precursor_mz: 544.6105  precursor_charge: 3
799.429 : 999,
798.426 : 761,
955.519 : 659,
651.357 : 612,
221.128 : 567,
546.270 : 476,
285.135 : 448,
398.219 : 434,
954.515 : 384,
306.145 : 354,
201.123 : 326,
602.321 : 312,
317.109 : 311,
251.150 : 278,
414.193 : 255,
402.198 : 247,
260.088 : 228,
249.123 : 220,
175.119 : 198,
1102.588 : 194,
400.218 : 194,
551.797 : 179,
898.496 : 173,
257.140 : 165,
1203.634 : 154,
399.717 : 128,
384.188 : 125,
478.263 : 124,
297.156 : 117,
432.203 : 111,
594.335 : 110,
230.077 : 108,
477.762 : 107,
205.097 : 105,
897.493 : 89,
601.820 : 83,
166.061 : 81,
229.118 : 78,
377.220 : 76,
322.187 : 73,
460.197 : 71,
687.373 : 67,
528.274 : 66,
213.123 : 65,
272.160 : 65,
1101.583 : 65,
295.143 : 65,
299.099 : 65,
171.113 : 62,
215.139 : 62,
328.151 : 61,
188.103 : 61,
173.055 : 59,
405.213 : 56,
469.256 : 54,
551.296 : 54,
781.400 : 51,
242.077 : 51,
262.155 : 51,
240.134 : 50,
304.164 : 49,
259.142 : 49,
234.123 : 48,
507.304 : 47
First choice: SGDGITFGVFGSK[+57.0215]FR - 0.90
Modified residues: carbamidomethylation on K13
Monoisotopic mass: 1630.8104 Da
Precursor mass error: -0.4 ppm
Share of listed intensity explained: 35%
Cleavages seen: 12 of 14
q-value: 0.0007
From protein: Nibrin (NBN, O60934)
Residues: 93-107
Measured neutral mass: 1630.810 Da
Order not fixed by the main ion series: S1-D3
Assignments:
799.429 : 999 [?],
798.426 : 761 [y6],
955.519 : 659 [?],
651.357 : 612 [y5],
221.128 : 567 [?],
546.270 : 476 [?],
285.135 : 448 [?],
398.219 : 434 [?],
954.515 : 384 [y8],
306.145 : 354 [internal-TFG],
201.123 : 326 [?],
602.321 : 312 [?],
317.109 : 311 [b4],
251.150 : 278 [?],
414.193 : 255 [?],
402.198 : 247 [?],
260.088 : 228 [b3],
249.123 : 220 [?],
175.119 : 198 [y1],
1102.588 : 194 [?],
400.218 : 194 [?],
551.797 : 179 [?],
898.496 : 173 [?],
257.140 : 165 [?],
1203.634 : 154 [?],
399.717 : 128 [y6²⁺],
384.188 : 125 [?],
478.263 : 124 [y8²⁺+i],
297.156 : 117 [?],
432.203 : 111 [?],
594.335 : 110 [y4],
230.077 : 108 [internal-GDG],
477.762 : 107 [y8²⁺],
205.097 : 105 [?],
897.493 : 89 [y7],
601.820 : 83 [y10²⁺],
166.061 : 81 [?],
229.118 : 78 [?],
377.220 : 76 [?],
322.187 : 73 [y2],
460.197 : 71 [?],
687.373 : 67 [?],
528.274 : 66 [?],
213.123 : 65 [?],
272.160 : 65 [internal-GIT],
1101.583 : 65 [y9],
295.143 : 65 [?],
299.099 : 65 [b4-H2O],
171.113 : 62 [?],
215.139 : 62 [?],
328.151 : 61 [?],
188.103 : 61 [?],
173.055 : 59 [?],
405.213 : 56 [internal-TFGV],
469.256 : 54 [?],
551.296 : 54 [y9²⁺],
781.400 : 51 [y6-NH3],
242.077 : 51 [b3-H2O],
262.155 : 51 [?],
240.134 : 50 [?],
304.164 : 49 [internal-FGV],
259.142 : 49 [?],
234.123 : 48 [?],
507.304 : 47 [y3]

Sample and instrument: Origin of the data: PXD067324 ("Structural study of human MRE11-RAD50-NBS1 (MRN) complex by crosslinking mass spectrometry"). Sampled organism(s): Homo sapiens. Digested with trypsin. Recorded on Orbitrap Exploris 480. The software merged each recognised isotope cluster into one peak at charge 1.